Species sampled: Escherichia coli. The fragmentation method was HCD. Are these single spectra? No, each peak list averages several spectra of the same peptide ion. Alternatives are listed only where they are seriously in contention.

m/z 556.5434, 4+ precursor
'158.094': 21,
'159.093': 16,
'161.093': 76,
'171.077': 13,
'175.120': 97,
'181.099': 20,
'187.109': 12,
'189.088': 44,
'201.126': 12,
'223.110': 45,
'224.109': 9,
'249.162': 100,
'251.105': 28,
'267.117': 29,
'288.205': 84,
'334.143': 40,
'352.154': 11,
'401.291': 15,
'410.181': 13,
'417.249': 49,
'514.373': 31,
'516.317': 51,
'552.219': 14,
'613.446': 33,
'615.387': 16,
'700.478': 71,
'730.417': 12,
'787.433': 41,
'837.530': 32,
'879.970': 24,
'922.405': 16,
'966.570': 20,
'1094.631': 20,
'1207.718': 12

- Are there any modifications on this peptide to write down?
  No, nothing to report.

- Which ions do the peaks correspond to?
  y1 +R (175.120), y2 +I (288.205), y3 +L (401.291), y4 +I (514.373), y5 +V (613.446), y6 +S (700.478), y7 +H (837.530), y8 +E (966.570), y9 +Q (1094.631), y10 +L (1207.718), y16 2+ (879.970), b2 +TS (189.088), b3 +Y (352.154), y1-NH3 (158.094), b2-H2O (171.077), b3-H2O (334.143), a2 (161.093), internal SV (187.109), internal SY-CO (223.110), internal SY (251.105), internal SY-CO M+1 (224.109)

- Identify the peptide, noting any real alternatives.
  TSYIGGEGHNLQEHSVILIR (confident, 99%)